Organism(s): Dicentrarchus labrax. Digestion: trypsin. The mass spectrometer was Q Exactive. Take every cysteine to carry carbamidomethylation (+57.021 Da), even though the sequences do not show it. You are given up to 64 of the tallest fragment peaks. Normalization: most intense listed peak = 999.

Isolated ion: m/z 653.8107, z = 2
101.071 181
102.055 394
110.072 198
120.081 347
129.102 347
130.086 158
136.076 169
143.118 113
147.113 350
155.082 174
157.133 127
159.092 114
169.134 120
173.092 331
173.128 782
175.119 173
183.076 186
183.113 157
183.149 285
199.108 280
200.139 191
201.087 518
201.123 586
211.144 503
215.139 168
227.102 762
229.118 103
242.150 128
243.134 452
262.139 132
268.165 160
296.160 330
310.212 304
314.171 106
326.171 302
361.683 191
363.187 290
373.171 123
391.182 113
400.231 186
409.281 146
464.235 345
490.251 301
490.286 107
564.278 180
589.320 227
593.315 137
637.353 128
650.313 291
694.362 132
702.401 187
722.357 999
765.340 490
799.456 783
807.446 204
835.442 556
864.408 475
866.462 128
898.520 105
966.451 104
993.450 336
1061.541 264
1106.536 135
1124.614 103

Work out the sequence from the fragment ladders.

Taking the precursor at m/z 653.8107 with its charge of 2+, we get a neutral mass of 1305.607 Da.

y series, C-terminal end first, starting from the mass of water plus a proton (19.018):
y1 147.113: +128.095 = K
y3 363.187: +216.074 = a mass that would fit D + T, or E + S
y4 464.235: +101.048 = T
y5 650.313: +186.078 = W
y6 765.340: +115.027 = D
y7 864.408: +99.068 = V
y8 993.450: +129.042 = E
y9 1106.536: +113.086 = L/I
Step from the final y ion to the whole peptide (MH+): 200.08 = a mass that would fit A + E

b series read N-terminus first; origin at a proton (1.007):
b2 201.087: +200.080 = a mass that would fit A + E
b3 314.171: +113.084 = L/I

So far the sequence reads <200.080>LEVDWT<216.074>K, with masses in place of the unread parts. Each L may be isoleucine.

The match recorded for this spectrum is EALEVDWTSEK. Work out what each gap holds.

EA weighs 200.080, for the gap of 200.080.
SE weighs 216.075, for the gap of 216.074.
Calculated mass 1305.609 Da; observed 1305.607 Da.

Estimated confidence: near certain, 99%
Fragment annotation:
  147.11 y1+
  363.19 y3+
  464.24 y4+
  650.31 y5+
  765.34 y6+
  864.41 y7+
  993.45 y8+
  1106.54 y9+
  201.09 b2+
  314.17 b3+
  129.10 y1-H2O+
  130.09 y1-NH3+
  183.08 b2-H2O+
  296.16 b3-H2O+
  102.06 a1+
  173.09 a2+
  159.09 imm(W)
Likely co-fragmented peptide: GHRIEEIPEVPLVVEDK, 3+, precursor 653.69. Ions: y2+ 262.14, y3+ 391.18, y4+ 490.25, y5+ 589.32, b5+ 593.32, y6+ 702.40, b6+ 722.36, y7+ 799.46, b7+ 835.44, y8+ 898.52, b9+ 1061.54, y10+ 1124.61